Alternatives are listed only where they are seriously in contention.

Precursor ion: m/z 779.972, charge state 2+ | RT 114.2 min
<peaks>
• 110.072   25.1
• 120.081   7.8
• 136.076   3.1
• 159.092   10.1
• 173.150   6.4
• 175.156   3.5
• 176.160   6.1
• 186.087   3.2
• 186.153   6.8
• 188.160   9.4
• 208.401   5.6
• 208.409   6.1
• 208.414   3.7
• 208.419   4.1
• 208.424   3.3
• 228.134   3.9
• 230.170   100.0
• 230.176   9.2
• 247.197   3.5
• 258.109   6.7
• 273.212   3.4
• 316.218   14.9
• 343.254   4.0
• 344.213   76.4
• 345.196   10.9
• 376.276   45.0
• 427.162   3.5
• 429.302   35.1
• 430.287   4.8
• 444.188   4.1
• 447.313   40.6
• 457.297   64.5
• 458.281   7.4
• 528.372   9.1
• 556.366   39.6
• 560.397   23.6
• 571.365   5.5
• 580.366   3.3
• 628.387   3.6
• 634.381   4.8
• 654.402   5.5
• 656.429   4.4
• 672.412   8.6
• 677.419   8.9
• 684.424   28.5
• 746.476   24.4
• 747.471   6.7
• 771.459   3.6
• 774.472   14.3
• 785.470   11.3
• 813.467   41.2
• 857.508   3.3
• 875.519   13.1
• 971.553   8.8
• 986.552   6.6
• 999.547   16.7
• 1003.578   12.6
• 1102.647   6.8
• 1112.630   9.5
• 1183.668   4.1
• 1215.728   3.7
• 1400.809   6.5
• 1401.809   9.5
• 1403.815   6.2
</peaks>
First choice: (tmt)-NLVQEWLAK(tmt) (prob. 0.99)
Elemental formula: C67[13C]8H121N15[15N]2O18
Calculated monoisotopic mass: 1557.9285 Da
Intensity explained: 76%
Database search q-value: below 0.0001
Order taken from the database: none
Assignments: {"159.09": "W immonium", "228.13": "VQ internal", "230.17": "intact tag", "258.11": "QE internal", "316.22": "a1", "344.21": "b1", "376.28": "y1", "429.30": "a2", "430.29": "y2-NH3", "444.19": "QEW internal", "447.31": "y2", "457.30": "b2", "528.37": "a3", "556.37": "b3", "560.40": "y3", "656.43": "a4", "684.42": "b4", "746.48": "y4", "771.46": "prec-NH3++", "785.47": "a5", "813.47": "b5", "857.51": "y5-H2O", "875.52": "y5", "971.55": "a6", "986.55": "y6-NH3", "999.55": "b6", "1003.58": "y6", "1102.65": "y7", "1112.63": "b7", "1183.67": "b8", "1215.73": "y8"}

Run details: Species: Homo sapiens. Experimental condition: run type: fraction series; material: cells; fraction: 7. Cleavage enzyme: trypsin. The fragmentation method was HCD, and the measurements were made on Q Exactive HF.